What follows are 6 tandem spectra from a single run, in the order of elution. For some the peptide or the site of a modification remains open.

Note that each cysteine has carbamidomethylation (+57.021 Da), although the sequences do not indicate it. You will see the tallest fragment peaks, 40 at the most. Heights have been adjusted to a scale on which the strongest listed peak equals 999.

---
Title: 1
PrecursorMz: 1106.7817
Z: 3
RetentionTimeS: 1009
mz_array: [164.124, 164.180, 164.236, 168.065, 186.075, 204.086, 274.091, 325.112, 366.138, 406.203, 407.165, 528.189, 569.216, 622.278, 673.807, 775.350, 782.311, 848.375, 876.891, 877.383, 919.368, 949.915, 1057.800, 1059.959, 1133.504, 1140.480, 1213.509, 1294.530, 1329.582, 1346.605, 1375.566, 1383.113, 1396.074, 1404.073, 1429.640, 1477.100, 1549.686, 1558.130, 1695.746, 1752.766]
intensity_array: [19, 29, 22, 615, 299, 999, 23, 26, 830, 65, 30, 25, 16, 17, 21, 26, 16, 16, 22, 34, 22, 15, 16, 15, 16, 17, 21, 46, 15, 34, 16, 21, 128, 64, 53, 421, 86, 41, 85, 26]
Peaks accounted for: y4 (406.203) | y6 (622.278) | y7 (782.311) | y8 (919.368) | y10 (1133.504) | oxonium HexNAc-2H2O (168.065) | oxonium HexNAc-H2O (186.075) | oxonium HexNAc (204.086) | oxonium HexHexNAc (366.138) | oxonium Hex2HexNAc (528.189) | Y0++ (673.807) | Y1++ (775.350) | Y1+Fuc++ (848.375) | Y2++ (876.891) | Y2+Fuc++ (949.915) | Y0 (1346.605) | Y1 (1549.686) | Y1+Fuc (1695.746) | Y2 (1752.766)
Suggested sequence: NVTLHCTDGSSR with an N-glycan of about 1972 Da, composition not settled
Est. probability: 0.90

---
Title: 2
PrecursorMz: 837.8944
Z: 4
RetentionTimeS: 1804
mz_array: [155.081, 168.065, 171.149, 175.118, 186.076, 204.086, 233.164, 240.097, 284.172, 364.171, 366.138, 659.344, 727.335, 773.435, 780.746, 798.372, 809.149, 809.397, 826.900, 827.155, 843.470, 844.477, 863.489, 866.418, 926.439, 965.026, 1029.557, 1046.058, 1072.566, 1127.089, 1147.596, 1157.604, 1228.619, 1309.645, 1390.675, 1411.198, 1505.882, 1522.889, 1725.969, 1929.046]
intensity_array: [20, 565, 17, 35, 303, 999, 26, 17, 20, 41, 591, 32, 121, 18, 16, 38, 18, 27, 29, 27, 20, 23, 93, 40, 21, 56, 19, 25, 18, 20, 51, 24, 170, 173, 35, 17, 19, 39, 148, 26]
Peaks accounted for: no ion series assigned
Suggested sequence: unknown

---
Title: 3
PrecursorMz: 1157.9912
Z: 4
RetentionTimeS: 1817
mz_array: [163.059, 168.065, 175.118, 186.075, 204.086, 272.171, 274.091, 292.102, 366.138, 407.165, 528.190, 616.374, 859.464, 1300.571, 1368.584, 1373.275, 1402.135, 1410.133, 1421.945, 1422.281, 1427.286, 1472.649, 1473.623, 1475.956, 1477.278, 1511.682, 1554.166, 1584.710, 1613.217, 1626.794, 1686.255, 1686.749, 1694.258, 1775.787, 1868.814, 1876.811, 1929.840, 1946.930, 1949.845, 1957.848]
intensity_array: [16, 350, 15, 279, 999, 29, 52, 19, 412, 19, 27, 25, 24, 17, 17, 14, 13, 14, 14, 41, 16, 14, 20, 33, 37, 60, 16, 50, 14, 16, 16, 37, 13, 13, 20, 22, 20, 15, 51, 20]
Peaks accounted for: no ion series assigned
Suggested sequence: not identified

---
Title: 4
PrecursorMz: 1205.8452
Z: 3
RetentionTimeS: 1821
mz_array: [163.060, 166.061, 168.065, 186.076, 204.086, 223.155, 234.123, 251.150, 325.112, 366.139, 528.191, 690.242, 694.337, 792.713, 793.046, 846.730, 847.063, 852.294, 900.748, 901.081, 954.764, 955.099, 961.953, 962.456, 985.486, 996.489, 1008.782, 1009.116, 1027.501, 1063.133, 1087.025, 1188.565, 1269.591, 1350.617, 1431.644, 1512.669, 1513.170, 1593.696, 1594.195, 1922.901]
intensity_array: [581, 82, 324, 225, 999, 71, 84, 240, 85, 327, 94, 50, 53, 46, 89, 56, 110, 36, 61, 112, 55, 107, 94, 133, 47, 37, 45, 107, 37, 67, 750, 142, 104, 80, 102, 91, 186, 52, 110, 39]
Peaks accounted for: no ion series assigned
Suggested sequence: unidentified

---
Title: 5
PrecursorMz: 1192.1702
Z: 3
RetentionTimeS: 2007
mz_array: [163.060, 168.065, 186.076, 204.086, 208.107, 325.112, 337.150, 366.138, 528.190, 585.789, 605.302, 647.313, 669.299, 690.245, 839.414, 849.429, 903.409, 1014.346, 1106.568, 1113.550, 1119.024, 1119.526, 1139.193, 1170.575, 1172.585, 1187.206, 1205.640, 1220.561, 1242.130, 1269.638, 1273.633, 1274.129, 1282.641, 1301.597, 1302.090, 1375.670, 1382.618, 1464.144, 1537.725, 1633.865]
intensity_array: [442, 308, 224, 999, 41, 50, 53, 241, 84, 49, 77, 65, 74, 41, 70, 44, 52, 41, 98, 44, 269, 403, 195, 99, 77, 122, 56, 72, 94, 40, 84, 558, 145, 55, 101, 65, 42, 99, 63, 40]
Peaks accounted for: no ion series assigned
Suggested sequence: not identified

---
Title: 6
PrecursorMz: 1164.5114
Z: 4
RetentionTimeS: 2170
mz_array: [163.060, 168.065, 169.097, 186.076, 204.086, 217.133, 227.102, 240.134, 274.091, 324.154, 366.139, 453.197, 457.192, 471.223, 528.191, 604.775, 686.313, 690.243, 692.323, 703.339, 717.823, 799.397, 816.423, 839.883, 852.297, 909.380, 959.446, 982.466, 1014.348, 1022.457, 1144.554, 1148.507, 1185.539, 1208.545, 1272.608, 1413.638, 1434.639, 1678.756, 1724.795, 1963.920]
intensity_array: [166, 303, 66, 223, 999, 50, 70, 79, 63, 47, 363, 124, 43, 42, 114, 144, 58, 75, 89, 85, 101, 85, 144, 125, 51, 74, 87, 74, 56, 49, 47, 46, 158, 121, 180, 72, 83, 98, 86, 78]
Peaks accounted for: no ion series assigned
Suggested sequence: unassigned

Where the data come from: Protein digestion was performed with trypsin. Fragment ions were generated by HCD.